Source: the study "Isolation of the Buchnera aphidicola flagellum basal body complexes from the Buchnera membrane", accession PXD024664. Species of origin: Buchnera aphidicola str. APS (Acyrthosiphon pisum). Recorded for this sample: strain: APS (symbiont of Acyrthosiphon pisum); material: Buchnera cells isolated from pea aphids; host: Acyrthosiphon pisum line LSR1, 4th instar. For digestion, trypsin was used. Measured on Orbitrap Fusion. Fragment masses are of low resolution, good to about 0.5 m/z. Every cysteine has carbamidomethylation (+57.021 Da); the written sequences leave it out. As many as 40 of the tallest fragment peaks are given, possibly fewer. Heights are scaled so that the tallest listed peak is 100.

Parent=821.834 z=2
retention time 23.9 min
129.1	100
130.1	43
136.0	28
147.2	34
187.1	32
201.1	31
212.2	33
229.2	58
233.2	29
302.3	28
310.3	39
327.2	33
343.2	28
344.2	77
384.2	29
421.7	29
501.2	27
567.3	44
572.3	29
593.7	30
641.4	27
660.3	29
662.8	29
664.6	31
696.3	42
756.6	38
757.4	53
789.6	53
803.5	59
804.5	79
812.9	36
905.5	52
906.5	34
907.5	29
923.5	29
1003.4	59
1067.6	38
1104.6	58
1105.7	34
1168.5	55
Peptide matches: {"NNDMTGSNIENM(+15.99)MR": "low", "NNDMTGSNIENMM(+15.99)R": "low"}
Neutral mass: 1641.653 Da
Marked peaks (best match): 201.1 [a2]; 212.2 [b2-NH3]; 229.2 [b2]; 327.2 [b3-NH3]; 344.2 [b3]; 567.3 [y4]; 641.4 [y11-H2O²⁺]; 696.3 [y5]; 812.9 [parent-H2O²⁺]; 923.5 [y7]; 1067.6 [y9]; 1168.5 [y10]